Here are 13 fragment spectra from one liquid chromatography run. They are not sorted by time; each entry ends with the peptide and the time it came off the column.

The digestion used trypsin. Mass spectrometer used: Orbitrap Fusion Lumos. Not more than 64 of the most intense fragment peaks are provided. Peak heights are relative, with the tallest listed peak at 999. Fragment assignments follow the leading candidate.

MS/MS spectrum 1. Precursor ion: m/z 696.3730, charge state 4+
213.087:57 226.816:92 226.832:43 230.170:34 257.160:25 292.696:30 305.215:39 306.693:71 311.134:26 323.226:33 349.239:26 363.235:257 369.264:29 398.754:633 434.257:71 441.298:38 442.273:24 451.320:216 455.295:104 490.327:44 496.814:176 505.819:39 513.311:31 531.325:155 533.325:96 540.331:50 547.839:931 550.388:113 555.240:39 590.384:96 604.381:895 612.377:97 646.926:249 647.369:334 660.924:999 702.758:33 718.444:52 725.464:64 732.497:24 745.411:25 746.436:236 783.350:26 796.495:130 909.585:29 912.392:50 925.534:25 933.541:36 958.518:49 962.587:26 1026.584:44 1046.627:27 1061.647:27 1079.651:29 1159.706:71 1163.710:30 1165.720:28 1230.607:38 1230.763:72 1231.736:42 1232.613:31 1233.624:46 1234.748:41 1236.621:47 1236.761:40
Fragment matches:
mz,ion
451.320,y1 +K[TMTpro]
550.388,y2 +V
796.495,y4 +VM[Oxidation]
398.754,y4^2+
925.534,y5 +E
1026.584,y6 +T
434.257,b1 +[TMTpro]-E
533.325,b2 +V
647.369,b3 +N
746.436,b4 +V
958.518,b6 +PD
732.497,y4-CH4SO
962.587,y6-CH4SO
1061.647,y7-CH4SO
718.444,a4
555.240,int PDIGGD
305.215,cleaved tag
Proposed peptide: [TMTpro]-EVNVPDIGGDEVEVTEVM[Oxidation]VK[TMTpro] [almost certain]
Retention time: 77.5 min

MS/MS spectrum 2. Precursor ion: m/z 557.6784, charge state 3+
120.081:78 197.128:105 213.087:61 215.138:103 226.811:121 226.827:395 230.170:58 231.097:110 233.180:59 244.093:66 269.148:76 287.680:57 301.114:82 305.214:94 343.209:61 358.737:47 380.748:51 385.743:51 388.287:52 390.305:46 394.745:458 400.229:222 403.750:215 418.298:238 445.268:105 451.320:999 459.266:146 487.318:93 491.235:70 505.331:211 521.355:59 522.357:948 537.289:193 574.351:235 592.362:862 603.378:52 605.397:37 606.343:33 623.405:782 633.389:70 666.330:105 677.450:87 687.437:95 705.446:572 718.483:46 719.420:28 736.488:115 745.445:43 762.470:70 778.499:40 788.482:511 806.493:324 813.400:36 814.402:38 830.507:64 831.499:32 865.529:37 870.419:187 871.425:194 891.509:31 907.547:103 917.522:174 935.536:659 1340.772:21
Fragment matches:
mz,ion
451.320,y1 +K[TMTpro]
522.357,y2 +A
623.405,y3 +T
736.488,y4 +L
865.529,y5 +E
418.298,b1 +[TMTpro]-L
505.331,b2 +S
592.362,b3 +S
705.446,b4 +L
806.493,b5 +T
935.536,b6 +E
605.397,y3-H2O
718.483,y4-H2O
487.318,b2-H2O
574.351,b3-H2O
687.437,b4-H2O
788.482,b5-H2O
917.522,b6-H2O
390.305,a1
677.450,a4
778.499,a5
907.547,a6
197.128,int LT-H2O
213.087,int TE-H2O
215.138,int LT
231.097,int TE
305.214,cleaved tag
Proposed peptide: [TMTpro]-LSSLTELTAK[TMTpro] [almost certain]
Retention time: 79.1 min

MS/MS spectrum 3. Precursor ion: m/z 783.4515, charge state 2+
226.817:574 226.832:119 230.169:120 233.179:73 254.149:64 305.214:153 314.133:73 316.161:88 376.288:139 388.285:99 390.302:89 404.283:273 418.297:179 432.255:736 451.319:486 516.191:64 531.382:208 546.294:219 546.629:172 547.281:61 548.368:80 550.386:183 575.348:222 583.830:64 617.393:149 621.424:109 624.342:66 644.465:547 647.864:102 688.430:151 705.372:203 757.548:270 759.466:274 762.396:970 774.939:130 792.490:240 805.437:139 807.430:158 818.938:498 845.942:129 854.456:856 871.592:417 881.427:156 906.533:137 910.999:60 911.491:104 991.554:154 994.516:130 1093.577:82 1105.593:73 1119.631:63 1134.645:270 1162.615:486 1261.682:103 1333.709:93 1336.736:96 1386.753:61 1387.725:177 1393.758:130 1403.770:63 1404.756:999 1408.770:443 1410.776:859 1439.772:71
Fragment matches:
mz,ion
432.255,y4
547.281,y5 +D
807.430,y7 +FL
991.554,y9 +LA
1105.593,y10 +N
1162.615,y11 +G
404.283,b1 +[TMTpro]-V
575.348,b3 +GN
688.430,b4 +L
759.466,b5 +A
906.533,b6 +F
1134.645,b8 +LD
316.161,y3-NH3
376.288,a1
774.939,prec-NH3^2+
305.214,cleaved tag
Proposed peptide: [TMTpro]-VGNLAFLDVTGR [almost certain]
Probable second peptide in the scan: [TMTpro]-ILLINPTDSDAVGNAVK[TMTpro]/3 at m/z 783.46, with y1 451.319, b2 531.382, y2 550.386, y3 621.424, b3 644.465, b4 757.548, y5 792.490, b5 871.592
Retention time: 83.5 min

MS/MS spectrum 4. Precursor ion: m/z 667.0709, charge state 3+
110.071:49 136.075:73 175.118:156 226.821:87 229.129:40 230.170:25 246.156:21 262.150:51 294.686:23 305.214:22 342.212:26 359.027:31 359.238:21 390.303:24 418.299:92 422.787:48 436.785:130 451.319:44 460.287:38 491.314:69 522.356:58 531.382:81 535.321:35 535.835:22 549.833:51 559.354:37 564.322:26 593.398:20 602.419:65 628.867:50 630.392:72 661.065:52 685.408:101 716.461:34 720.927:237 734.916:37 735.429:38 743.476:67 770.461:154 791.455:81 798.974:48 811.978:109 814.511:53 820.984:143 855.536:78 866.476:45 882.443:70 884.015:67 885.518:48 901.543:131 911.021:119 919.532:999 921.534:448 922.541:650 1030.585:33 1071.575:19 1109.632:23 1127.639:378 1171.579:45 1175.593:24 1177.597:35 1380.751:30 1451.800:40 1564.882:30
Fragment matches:
mz,ion
175.118,y1 +R
246.156,y2 +A
359.238,y3 +L
460.287,y4 +T
559.354,y5 +V
630.392,y6 +A
743.476,y7 +L
814.511,y8 +A
901.543,y9 +S
1030.585,y10 +E
1127.639,y11 +P
564.322,y11^2+
734.916,y14^2+ +ANR
791.455,y15^2+ +L
418.299,b1 +[TMTpro]-L
531.382,b2 +L
602.419,b3 +A
716.461,b4 +N
436.785,b5^2+ +R
549.833,b7^2+ +PE
628.867,b9^2+ +SA
685.408,b10^2+ +L
720.927,b11^2+ +A
770.461,b12^2+ +V
820.984,b13^2+ +T
229.129,y2-NH3
342.212,y3-NH3
1109.632,y11-H2O
1380.751,y13-NH3
1451.800,y14-NH3
1564.882,y15-NH3
855.536,b5-NH3
811.978,b13-H2O^2+
390.303,a1
661.065,prec-H2O^3+
305.214,cleaved tag
Proposed peptide: [TMTpro]-LLANRPESALAVTLAR [almost certain]
Retention time: 73.0 min

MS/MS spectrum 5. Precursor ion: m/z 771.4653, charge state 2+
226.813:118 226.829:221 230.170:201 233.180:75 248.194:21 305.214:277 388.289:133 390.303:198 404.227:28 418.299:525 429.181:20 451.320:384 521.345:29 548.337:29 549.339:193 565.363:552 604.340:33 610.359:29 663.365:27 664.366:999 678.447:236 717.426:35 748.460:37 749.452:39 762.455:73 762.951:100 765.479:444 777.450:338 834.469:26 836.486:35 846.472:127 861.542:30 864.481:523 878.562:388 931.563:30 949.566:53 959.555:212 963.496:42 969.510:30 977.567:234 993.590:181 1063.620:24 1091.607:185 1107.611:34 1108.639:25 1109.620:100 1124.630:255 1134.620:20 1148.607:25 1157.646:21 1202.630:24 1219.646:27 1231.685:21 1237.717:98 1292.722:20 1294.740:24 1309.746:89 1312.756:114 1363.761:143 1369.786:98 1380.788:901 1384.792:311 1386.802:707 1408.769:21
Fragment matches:
mz,ion
451.320,y1 +K[TMTpro]
565.363,y2 +N
678.447,y3 +I
765.479,y4 +S
878.562,y5 +L
993.590,y6 +D
1124.630,y7 +M
418.299,b1 +[TMTpro]-L
549.339,b2 +M
664.366,b3 +D
777.450,b4 +L
864.481,b5 +S
977.567,b6 +I
1091.607,b7 +N
548.337,y2-NH3
861.542,y5-NH3
1107.611,y7-NH3
846.472,b5-H2O
959.555,b6-H2O
390.303,a1
521.345,a2
749.452,a4
836.486,a5
949.566,a6
1063.620,a7
762.455,prec-H2O^2+
762.951,prec-NH3^2+
305.214,cleaved tag
Proposed peptide: [TMTpro]-LMDLSINK[TMTpro] [almost certain]
Retention time: 78.0 min

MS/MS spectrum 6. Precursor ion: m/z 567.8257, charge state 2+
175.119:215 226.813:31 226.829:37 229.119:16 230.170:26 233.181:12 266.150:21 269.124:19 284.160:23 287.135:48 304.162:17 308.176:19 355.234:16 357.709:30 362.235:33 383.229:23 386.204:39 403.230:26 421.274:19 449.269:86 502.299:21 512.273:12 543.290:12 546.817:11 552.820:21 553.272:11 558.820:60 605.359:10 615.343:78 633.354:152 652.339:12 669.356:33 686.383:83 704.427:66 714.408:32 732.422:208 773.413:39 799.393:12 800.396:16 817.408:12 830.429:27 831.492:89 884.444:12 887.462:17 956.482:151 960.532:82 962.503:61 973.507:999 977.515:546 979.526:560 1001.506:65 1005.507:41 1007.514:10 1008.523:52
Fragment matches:
mz,ion
175.119,y1 +R
304.162,y2 +E
403.230,y3 +V
502.299,y4 +V
686.383,y6 +PS
773.413,y7 +S
362.235,b1 +[TMTpro]-G
449.269,b2 +S
633.354,b4 +PS
732.422,b5 +V
831.492,b6 +V
960.532,b7 +E
287.135,y2-NH3
386.204,y3-NH3
669.356,y6-NH3
615.343,b4-H2O
714.408,b5-H2O
421.274,a2
605.359,a4
704.427,a5
558.820,prec-H2O^2+
266.150,int PSV-H2O
284.160,int PSV
383.229,int PSVV
512.273,int PSVVE
Proposed peptide: [TMTpro]-GSPSVVER [almost certain]
Retention time: 34.1 min

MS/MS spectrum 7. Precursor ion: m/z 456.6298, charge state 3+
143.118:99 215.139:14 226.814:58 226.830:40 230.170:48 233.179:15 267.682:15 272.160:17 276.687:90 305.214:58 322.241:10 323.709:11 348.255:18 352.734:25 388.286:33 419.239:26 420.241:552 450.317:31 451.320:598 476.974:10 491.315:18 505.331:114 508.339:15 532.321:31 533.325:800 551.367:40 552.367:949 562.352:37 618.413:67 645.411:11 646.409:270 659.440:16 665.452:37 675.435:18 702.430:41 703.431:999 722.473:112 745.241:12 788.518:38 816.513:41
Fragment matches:
mz,ion
451.320,y1 +K[TMTpro]
552.367,y2 +T
276.687,y2^2+
665.452,y3 +I
722.473,y4 +G
420.241,b1 +[TMTpro]-D
533.325,b2 +L
646.409,b3 +L
703.431,b4 +G
816.513,b5 +I
267.682,y2-H2O^2+
352.734,y4-H2O^2+
505.331,a2
618.413,a3
675.435,a4
788.518,a5
215.139,int IT
272.160,int GIT
305.214,cleaved tag
Proposed peptide: [TMTpro]-DLLGITK[TMTpro] [almost certain]
Retention time: 73.1 min

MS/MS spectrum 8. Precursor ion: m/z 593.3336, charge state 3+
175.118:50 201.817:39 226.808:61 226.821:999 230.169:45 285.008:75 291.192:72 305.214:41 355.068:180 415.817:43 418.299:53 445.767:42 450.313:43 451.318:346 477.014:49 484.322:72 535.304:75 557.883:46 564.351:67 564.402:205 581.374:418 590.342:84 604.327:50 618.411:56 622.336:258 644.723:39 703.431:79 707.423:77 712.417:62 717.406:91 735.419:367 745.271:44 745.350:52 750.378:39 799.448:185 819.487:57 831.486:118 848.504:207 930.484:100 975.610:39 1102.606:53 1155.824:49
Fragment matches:
mz,ion
175.118,y1 +R
484.322,y4 +PLV
581.374,y5 +P
291.192,y5^2+
712.417,y6 +M
799.448,y7 +S
930.484,y8 +M
535.304,b2 +[TMTpro]-TE
622.336,b3 +S
735.419,b4 +I
848.504,b5 +L
564.351,y5-NH3
604.327,b3-H2O
717.406,b4-H2O
707.423,a4
305.214,cleaved tag
Proposed peptide: [TMTpro]-TESILMSMPPLVR [almost certain]
Retention time: 86.7 min

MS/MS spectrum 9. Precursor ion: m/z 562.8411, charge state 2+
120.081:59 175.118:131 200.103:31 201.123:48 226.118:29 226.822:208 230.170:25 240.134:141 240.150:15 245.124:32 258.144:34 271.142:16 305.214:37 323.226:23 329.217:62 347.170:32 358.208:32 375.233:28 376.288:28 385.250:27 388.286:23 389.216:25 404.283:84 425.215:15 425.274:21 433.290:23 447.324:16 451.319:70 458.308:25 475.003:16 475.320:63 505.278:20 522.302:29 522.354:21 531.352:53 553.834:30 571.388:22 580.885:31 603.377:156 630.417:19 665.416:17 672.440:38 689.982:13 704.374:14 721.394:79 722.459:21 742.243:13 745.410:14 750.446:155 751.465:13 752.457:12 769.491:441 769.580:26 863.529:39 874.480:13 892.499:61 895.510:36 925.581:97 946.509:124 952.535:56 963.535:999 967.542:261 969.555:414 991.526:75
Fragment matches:
mz,ion
175.118,y1 +R
375.233,y3 +LS
522.302,y4 +F
721.394,y6 +AQ
404.283,b1 +[TMTpro]-V
475.320,b2 +A
603.377,b3 +Q
750.446,b4 +F
863.529,b5 +L
245.124,y2-NH3
358.208,y3-NH3
505.278,y4-NH3
704.374,y6-NH3
376.288,a1
447.324,a2
553.834,prec-H2O^2+
347.170,int AQF
389.216,int QFL
120.081,immonium F
305.214,cleaved tag
Proposed peptide: [TMTpro]-VAQFLSR [almost certain]
Retention time: 65.4 min

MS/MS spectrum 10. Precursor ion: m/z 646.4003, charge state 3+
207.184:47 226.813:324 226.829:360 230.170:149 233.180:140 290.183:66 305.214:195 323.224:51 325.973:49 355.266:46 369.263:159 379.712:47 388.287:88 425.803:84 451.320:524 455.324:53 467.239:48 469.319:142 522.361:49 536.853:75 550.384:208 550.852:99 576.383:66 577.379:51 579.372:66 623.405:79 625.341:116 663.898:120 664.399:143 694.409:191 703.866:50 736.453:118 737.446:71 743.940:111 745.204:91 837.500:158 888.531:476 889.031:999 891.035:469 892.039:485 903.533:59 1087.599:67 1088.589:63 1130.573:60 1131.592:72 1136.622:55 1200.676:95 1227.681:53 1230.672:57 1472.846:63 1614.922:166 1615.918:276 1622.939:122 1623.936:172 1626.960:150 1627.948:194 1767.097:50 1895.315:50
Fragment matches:
mz,ion
451.320,y1 +K[TMTpro]
550.384,y2 +V
736.453,y4 +GE
837.500,y5 +T
1087.599,y7 +SY
1200.676,y8 +L
369.263,b1^2+ +[TMTpro]-K[TMTpro]
425.803,b2^2+ +L
469.319,b3^2+ +S
550.852,b4^2+ +Y
694.409,b7^2+ +TGE
743.940,b8^2+ +V
305.214,cleaved tag
Proposed peptide: [TMTpro]-K[TMTpro]LSYTGEVK[TMTpro] [almost certain]
Retention time: 55.4 min

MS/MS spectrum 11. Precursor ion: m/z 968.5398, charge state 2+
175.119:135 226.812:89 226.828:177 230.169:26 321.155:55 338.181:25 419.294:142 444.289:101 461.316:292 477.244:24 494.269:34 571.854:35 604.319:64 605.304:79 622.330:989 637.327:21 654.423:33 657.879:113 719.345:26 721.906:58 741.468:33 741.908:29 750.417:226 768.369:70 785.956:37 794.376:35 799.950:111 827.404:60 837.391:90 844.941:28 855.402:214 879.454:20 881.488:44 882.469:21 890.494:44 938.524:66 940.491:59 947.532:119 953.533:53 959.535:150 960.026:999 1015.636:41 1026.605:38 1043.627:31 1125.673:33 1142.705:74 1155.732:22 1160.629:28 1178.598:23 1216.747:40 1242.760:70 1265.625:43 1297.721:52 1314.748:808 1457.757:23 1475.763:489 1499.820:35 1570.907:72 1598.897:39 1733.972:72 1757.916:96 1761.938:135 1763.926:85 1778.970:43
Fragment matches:
mz,ion
175.119,y1 +R
338.181,y2 +Y
494.269,y4 +GV
622.330,y5 +Q
794.376,y7 +GD
1178.598,y10 +WVV
1265.625,y11 +S
1475.763,y13 +PL
461.316,b1 +[TMTpro]-R
1043.627,b6
1142.705,b7 +V
571.854,b7^2+
1314.748,b9 +GD
657.879,b9^2+
721.906,b10^2+ +Q
1499.820,b11 +G
750.417,b11^2+
1598.897,b12 +V
799.950,b12^2+
1761.938,b13 +Y
881.488,b13^2+
321.155,y2-NH3
477.244,y4-NH3
605.304,y5-NH3
719.345,y6-H2O
1457.757,y13-H2O
654.423,b3-NH3
1026.605,b6-NH3
1125.673,b7-NH3
1297.721,b9-NH3
741.908,b11-NH3^2+
1015.636,a6
1570.907,a12
1733.972,a13
959.535,prec-H2O^2+
960.026,prec-NH3^2+
Proposed peptide: [TMTpro]-RPLSWVVGDQGVYR [almost certain]
Retention time: 68.4 min

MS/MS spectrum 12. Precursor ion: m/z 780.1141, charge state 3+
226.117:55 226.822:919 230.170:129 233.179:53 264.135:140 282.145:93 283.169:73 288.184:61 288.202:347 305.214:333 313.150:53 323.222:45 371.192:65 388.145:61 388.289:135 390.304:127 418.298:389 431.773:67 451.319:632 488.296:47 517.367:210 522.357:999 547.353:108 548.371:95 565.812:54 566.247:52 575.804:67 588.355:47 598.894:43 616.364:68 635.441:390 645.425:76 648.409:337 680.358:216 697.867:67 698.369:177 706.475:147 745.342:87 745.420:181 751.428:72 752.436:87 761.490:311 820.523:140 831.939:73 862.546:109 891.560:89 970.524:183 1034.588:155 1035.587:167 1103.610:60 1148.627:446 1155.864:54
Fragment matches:
mz,ion
451.319,y1 +K[TMTpro]
522.357,y2 +A
635.441,y3 +I
706.475,y4 +A
820.523,y5 +N
891.560,y6 +A
418.298,b1 +[TMTpro]-L
517.367,b2 +V
648.409,b3 +M
761.490,b4 +L
862.546,b5 +T
1034.588,b7 +GD
1148.627,b8 +N
488.296,y7-NH3^2+
390.304,a1
313.150,int NPT
371.192,int PTTA
388.145,int TGDN
305.214,cleaved tag
1035.587,b7 13C
Proposed peptide: [TMTpro]-LVMLTGDNPTTANAIAK[TMTpro] [almost certain]
Retention time: 79.9 min

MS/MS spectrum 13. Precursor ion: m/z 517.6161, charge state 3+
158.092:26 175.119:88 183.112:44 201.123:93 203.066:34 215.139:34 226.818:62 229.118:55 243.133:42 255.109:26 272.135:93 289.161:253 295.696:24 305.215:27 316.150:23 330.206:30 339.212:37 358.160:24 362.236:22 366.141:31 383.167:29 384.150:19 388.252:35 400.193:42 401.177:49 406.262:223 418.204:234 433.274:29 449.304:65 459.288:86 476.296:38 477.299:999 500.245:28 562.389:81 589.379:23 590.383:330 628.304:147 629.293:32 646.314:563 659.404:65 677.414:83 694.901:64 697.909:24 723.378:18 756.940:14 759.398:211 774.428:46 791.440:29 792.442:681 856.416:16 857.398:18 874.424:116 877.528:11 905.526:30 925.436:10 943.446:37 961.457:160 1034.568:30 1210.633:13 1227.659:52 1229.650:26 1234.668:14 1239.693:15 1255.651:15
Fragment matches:
mz,ion
175.119,y1 +R
289.161,y2 +N
418.204,y3 +E
646.314,y5 +EV
759.398,y6 +L
874.424,y7 +D
961.457,y8 +S
406.262,b1 +[TMTpro]-T
477.299,b2 +A
590.383,b3 +I
677.414,b4 +S
792.442,b5 +D
905.526,b6 +L
1034.568,b7 +E
158.092,y1-NH3
272.135,y2-NH3
400.193,y3-H2O
401.177,y3-NH3
500.245,y4-NH3
628.304,y5-H2O
629.293,y5-NH3
856.416,y7-H2O
857.398,y7-NH3
943.446,y8-H2O
459.288,b2-H2O
659.404,b4-H2O
774.428,b5-H2O
449.304,a2
562.389,a3
877.528,a6
183.112,int IS-H2O
201.123,int IS
203.066,int SD
215.139,int LE-CO
229.118,int DL
243.133,int LE
316.150,int ISD
358.160,int DLE
305.215,cleaved tag
Proposed peptide: [TMTpro]-TAISDLEVENR [almost certain]
Retention time: 57.1 min